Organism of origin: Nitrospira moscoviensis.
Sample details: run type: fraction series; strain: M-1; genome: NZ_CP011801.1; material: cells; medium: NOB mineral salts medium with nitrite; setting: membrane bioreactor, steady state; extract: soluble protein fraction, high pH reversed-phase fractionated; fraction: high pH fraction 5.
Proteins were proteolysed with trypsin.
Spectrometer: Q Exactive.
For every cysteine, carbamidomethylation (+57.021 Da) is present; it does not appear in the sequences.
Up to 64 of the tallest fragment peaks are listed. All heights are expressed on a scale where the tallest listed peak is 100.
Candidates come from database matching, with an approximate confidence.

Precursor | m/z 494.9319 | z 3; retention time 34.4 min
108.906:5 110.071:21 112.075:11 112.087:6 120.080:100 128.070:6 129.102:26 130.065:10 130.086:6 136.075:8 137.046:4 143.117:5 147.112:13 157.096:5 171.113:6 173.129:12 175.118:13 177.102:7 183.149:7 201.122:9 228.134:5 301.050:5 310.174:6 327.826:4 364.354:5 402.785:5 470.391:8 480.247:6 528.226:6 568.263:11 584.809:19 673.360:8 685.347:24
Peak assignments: immonium R-17 (112.09), a2 (143.12), b2 (171.11), y1 (175.12), b3 (228.13), y10^2+ (584.81), y13^2+ (685.35)
ID: LGGSPLACAEPVRR
Confidence: 0.90
Alternatives: nothing close
Formula: C62H107N21O19S
Error: -2.3 ppm
Matched intensity: 20%
Cleavages seen: 5 of 13
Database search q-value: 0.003
Protein match: DNA 3'-5' helicase (NITMOv2_2264, A0A0K2GCJ6)
Taxon: Nitrospira moscoviensis
Precursor neutral mass: 1481.774 Da
Order taken from the database: P5-R13